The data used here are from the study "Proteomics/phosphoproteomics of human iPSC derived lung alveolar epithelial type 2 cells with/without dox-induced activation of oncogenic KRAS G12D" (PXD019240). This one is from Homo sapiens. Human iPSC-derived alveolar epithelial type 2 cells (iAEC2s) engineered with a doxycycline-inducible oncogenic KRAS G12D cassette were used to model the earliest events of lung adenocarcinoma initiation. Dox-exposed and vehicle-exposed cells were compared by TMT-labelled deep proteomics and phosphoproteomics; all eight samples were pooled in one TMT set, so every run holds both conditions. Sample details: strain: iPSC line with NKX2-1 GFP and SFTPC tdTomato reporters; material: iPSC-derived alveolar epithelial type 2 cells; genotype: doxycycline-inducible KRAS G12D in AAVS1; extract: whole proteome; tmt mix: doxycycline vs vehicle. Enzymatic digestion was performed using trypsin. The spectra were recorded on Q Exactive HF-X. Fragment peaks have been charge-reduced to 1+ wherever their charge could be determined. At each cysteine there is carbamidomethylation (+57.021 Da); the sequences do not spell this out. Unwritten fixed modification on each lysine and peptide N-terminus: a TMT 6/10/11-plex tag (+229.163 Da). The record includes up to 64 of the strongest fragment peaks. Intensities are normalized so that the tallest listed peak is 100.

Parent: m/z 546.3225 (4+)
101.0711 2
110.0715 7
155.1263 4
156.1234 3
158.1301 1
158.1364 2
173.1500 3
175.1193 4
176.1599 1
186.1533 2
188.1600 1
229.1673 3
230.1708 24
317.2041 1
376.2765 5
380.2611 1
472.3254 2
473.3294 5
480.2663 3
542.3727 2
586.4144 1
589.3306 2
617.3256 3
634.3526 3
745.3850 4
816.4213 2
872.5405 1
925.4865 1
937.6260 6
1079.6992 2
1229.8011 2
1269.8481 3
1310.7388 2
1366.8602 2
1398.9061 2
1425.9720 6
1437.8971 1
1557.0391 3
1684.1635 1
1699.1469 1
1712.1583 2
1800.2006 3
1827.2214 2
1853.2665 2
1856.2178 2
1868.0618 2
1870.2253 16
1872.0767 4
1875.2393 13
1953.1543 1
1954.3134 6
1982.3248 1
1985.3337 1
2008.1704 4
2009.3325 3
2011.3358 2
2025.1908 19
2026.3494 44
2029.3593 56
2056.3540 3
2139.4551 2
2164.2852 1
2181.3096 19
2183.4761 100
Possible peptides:
  SYHQAHKATGGPLK (good, 90%)
Formula: C90[13C]12H163N24[15N]3O25 | Precursor mass error: -0.8 ppm | Explained intensity: 14% | Bonds covered: 9 of 13 | Protein match: Thymocyte nuclear protein 1 (THYN1, Q9P016) | Precursor neutral mass: 2181.261 Da | Residues the ladder does not order: A8-G11, P12-L13
What each peak is:
* 101.0711 = Q immonium
* 110.0715 = H immonium
* 230.1708 = cleaved tag
* 317.2041 = b1
* 376.2765 = y1
* 480.2663 = b2
* 586.4144 = y3
* 589.3306 = a3
* 617.3256 = b3
* 745.3850 = b4
* 816.4213 = b5
* 872.5405 = y7
* 1229.8011 = y8
* 1310.7388 = b7
* 1366.8602 = y9
* 1437.8971 = y10